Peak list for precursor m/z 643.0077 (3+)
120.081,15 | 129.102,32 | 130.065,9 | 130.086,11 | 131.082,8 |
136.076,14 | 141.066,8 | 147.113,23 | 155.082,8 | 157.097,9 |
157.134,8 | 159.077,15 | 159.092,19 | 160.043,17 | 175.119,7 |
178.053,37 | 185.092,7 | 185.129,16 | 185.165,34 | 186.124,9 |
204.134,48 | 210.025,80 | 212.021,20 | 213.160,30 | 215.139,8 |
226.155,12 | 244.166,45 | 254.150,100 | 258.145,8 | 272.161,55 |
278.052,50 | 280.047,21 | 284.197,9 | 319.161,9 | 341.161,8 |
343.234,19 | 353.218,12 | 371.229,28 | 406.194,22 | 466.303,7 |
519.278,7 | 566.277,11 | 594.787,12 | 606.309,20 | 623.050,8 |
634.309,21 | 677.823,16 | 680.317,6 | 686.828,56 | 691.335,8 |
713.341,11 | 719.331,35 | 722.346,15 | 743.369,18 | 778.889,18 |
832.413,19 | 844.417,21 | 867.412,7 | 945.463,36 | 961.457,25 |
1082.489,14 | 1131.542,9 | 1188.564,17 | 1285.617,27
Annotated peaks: y1 (147.113); y2 (204.134); y3 (319.161); y4 (406.194); y5 (519.278); y6 (606.309); y7 (743.369); y8 (844.417); y9 (945.463); y10 (1131.542); y10++ (566.277); y11 (1188.564); y11++ (594.787); y12 (1285.617); y13++ (686.828); y14++ (722.346); y15++ (778.889); b2 (159.077); b3 (272.161); b4 (371.229); y1-H2O (129.102); y1-NH3 (130.086); y2-H2O (186.124); y12-H2O++ (634.309); y13-H2O++ (677.823); y14-H2O++ (713.341); b2-H2O (141.066); b3-H2O (254.150); b4-H2O (353.218); b5-H2O (466.303); a2 (131.082); a3 (244.166); a4 (343.234); internal PG (155.082); internal SP-CO (157.097); internal LA-CO (157.134); internal SP (185.092); internal LA (185.129); internal IV-CO (185.165); internal IV (213.160); internal TI (215.139); internal VLA (284.197); internal PGW (341.161); internal PGWTTH (680.317); W immonium (159.092)
ID: GTIVLASPGWTTHSISDGK, probability 90%
Modified residues: none; Formula: C85H135N23O28; Share of listed intensity explained: 70%; Cleavages seen: 17 of 18; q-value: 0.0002; Protein's organism: Homo sapiens; Precursor neutral mass: 1926.001 Da

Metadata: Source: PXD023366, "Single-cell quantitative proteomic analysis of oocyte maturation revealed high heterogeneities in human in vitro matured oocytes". Species of origin: Homo sapiens. Sample conditions: material: oocyte (single cell); time: germinal vesicle stage; treatment: none (immature). Protein cleavage by trypsin. Measured on Q Exactive HF (HCD).